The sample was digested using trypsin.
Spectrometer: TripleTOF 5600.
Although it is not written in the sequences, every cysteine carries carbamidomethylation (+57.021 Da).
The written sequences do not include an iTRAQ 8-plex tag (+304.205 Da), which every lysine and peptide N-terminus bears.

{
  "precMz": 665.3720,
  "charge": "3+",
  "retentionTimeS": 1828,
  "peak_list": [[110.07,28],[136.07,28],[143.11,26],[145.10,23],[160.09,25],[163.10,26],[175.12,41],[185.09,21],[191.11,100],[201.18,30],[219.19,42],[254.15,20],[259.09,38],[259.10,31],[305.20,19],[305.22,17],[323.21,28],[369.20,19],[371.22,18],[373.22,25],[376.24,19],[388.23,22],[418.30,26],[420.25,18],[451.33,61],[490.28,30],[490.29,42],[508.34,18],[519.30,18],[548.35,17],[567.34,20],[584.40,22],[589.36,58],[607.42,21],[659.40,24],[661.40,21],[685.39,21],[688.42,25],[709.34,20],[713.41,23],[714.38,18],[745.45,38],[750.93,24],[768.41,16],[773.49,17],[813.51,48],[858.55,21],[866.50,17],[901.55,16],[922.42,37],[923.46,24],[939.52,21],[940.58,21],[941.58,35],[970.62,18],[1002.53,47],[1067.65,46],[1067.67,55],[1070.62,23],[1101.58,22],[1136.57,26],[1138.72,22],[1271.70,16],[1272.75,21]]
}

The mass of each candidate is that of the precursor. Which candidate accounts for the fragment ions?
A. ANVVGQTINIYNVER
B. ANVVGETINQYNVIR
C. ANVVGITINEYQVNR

C. Matched ions (b and y): 5 for A, 5 for B and 8 for C.

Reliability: firm
Ions assigned:
  175.12 y1
  388.23 y3
  1136.57 y9
  490.29 b2
  589.36 b3
  688.42 b4
  745.45 b5
  858.55 b6
  941.58 b7-18